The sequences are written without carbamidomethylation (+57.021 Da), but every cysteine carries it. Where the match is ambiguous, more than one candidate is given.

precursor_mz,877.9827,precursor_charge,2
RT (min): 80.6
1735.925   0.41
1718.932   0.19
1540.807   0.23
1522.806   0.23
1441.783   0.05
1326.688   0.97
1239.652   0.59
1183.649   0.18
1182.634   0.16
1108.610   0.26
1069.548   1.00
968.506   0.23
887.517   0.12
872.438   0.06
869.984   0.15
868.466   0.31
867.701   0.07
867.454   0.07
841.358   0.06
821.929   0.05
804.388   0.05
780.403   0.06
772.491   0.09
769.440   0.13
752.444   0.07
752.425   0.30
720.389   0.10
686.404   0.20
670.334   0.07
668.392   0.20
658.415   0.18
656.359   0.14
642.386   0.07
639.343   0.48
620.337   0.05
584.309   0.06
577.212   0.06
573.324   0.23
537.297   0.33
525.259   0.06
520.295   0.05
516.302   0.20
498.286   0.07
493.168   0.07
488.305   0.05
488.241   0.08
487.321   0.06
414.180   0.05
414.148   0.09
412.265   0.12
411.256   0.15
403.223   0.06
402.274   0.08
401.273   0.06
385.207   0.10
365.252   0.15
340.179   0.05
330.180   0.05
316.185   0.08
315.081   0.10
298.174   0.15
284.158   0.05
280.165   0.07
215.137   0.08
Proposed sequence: LTTISGLTTDITYSLR (99%)
Modifications: none | Elemental formula: C77H131N19O27 | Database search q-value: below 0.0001
Annotated peaks:
y9 1069.548
y12 1326.688
y11 1239.652
y5 639.343
y6 752.425
y8 968.506
y14-H2O 1522.806
b6 573.324
y14 1540.807
b5 516.302
b7 686.404
b7-H2O 668.392
a7 658.415
y10 1182.634
b3-H2O 298.174
b4-H2O 411.256
b8-H2O 769.440
y13²⁺ 720.389
b2 215.137
b3 316.185
b5-H2O 498.286
y7 867.454
y11²⁺ 620.337
a5 488.305

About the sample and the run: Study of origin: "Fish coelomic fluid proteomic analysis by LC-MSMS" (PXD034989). Whole fluids stacked on NuPAGE gel and in-gel trypsin digested; HPLC fractions digested in solution. nanoLC on Aurora C18 column with 120 min (fluids) or 40 min (fractions) gradient, timsTOF Pro PASEF DDA. Digestion: trypsin. Mass spectrometer used: timsTOF Pro.